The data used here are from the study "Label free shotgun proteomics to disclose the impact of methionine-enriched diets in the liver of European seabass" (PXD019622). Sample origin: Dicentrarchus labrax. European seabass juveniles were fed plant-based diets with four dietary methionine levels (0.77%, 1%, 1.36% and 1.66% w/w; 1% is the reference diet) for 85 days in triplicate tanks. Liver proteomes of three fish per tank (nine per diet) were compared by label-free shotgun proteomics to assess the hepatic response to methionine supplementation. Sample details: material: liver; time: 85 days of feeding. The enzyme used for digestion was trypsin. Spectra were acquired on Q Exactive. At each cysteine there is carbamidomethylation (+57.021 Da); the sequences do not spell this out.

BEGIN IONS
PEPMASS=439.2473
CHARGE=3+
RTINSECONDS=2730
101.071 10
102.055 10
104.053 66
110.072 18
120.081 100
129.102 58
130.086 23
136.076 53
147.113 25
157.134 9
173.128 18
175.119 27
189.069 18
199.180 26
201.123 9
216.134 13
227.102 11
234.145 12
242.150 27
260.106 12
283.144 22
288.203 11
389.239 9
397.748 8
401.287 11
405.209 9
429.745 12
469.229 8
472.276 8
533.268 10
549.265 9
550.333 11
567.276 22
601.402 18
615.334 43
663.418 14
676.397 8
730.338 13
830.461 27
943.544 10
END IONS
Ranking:
  MGALISKPQ(+0.98)LEK [probable]
Modified residues: deamidation on Q9
Elemental formula: C58H102N14O18S
Bond coverage: 7 of 11
From protein: Aldehyde dehydrogenase 9 family, member A1a, tandem duplicate 2 (LOC127350611, A0A8P4JYZ5)
Position in protein: 379-390
Organism: Dicentrarchus labrax
Identified fragments:
mz,ion
102.055,imm. E
104.053,imm. M
129.102,y1-H2O
130.086,y1-NH3
147.113,y1
189.069,b2
242.150,internal-GAL
260.106,b3
389.239,y3
469.229,internal-PQ(+0.98)LE
472.276,y8++
615.334,y5
830.461,y7
943.544,y8